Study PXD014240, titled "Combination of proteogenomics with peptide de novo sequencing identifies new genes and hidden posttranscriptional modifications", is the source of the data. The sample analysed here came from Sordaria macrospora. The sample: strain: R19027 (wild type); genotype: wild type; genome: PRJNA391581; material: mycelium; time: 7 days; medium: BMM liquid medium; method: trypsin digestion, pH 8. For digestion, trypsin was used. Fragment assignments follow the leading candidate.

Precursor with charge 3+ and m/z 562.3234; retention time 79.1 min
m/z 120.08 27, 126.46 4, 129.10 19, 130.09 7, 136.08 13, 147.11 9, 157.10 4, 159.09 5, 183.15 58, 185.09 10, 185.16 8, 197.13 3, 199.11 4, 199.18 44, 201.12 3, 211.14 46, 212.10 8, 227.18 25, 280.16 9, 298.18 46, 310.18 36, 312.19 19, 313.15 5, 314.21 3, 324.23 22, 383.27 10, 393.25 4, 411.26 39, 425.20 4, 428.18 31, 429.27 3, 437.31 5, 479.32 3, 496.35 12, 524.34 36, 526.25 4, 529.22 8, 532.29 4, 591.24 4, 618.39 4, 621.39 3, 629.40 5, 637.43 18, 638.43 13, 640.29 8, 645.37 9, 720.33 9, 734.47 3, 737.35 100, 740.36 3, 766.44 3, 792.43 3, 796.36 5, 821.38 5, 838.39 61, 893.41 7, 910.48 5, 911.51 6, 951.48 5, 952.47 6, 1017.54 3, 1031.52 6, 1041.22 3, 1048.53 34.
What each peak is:
mz,ion
147.11,y1 +K
310.18,y2 +Y
425.20,y3 +D
526.25,y4 +T
640.29,y5 +N
737.35,y6 +P
838.39,y7 +T
951.48,y8 +I
1048.53,y9 +P
227.18,b2 +II
314.21,b3 +S
411.26,b4 +P
524.34,b5 +L
637.43,b6 +L
129.10,y1-H2O
130.09,y1-NH3
720.33,y6-NH3
393.25,b4-H2O
199.18,a2
383.27,a4
496.35,a5
157.10,internal SP-CO
183.15,internal PL-CO
185.09,internal SP
199.11,internal TP
201.12,internal IS
211.14,internal PL
212.10,internal PN
280.16,internal ISP-H2O
298.18,internal ISP
312.19,internal PIT
313.15,internal TPN
324.23,internal PLL
428.18,internal PNTD
437.31,internal LLPI
136.08,immonium Y
Possible sequences: {"IISPLLPITPNTDYK": "very high"}
Molecular formula: C79H129N17O23
Calculated mass: 1683.9447 Da
Explained intensity: 83%
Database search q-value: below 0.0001
Source protein: Uncharacterized protein (SMACR_08662, A0A8S8ZLD6)
Measured neutral mass: 1683.948 Da
Order not fixed by the main ion series: none